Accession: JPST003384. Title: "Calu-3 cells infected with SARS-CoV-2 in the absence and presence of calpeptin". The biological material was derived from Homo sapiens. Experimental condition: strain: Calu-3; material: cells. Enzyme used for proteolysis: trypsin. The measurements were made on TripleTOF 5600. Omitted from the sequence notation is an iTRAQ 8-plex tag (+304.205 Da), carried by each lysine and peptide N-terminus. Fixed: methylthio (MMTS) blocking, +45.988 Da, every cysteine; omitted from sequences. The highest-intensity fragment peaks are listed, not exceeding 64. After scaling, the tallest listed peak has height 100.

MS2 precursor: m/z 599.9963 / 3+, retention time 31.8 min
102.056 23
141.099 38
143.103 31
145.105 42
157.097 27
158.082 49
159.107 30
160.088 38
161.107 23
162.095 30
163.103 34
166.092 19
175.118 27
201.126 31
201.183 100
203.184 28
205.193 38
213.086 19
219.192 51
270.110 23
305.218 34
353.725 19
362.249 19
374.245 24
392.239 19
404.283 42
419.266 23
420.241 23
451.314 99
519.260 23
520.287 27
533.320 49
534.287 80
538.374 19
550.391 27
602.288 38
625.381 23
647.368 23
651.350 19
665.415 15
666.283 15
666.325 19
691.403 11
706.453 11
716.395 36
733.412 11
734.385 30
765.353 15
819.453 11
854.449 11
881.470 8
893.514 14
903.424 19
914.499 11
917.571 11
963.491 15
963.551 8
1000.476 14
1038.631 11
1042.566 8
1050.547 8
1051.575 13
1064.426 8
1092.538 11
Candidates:
1. VEVSEDEPASK (90%)
Molecular formula: C63[13C]14H128N18[15N]2O28
Calculated mass: 1796.9617 Da
Error: +3.0 ppm
Cleavages seen: 5 of 10
Protein's organism: Homo sapiens
Neutral mass: 1796.967 Da
Stretches of unproven order: V3-D6, P8-S10
Explained peaks: E immonium = 102.056, y4^2 = 353.725, b1 = 404.283, y1 = 451.314, b2 = 533.320, y4 = 706.453, b6 = 963.491, b7 = 1092.538